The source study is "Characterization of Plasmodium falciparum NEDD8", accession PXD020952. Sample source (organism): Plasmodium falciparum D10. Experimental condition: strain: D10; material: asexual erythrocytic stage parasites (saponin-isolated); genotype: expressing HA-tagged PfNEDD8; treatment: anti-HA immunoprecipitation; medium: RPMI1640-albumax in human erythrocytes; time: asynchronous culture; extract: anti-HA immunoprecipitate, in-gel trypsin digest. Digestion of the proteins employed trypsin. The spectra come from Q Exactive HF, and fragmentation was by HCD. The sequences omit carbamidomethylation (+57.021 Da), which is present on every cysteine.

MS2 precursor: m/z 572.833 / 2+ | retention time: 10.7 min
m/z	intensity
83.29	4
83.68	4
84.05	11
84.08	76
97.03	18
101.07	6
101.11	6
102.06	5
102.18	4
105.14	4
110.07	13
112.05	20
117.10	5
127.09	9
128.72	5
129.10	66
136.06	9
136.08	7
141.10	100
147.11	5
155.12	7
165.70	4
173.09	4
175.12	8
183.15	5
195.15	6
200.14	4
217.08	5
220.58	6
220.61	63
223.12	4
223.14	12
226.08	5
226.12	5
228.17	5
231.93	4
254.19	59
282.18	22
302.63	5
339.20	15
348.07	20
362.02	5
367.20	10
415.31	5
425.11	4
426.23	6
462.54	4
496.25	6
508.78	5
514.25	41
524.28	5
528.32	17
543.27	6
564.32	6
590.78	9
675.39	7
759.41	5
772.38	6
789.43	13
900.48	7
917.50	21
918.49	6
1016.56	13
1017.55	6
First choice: KVQNFPQRK - very likely
Theoretical neutral mass: 1143.6513 Da; Matched intensity: 32%; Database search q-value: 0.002; Source protein: Ag15 protein (Ag15, Q9U935); Location: 109-117; Precursor neutral mass: 1143.651 Da; Order taken from the database: P6-R8
Peak identities: imm. Q-NH3 84.05 | imm. K-NH3 84.08 | imm. Q 101.07 | a1 101.11 | y1-H2O 129.10 | y1 147.11 | b2 228.17 | b3-NH3 339.20 | y8²⁺ 508.78 | y4 528.32 | prec-NH3²⁺ 564.32 | y5 675.39 | y6 789.43 | y7-NH3 900.48 | y7 917.50 | y8 1016.56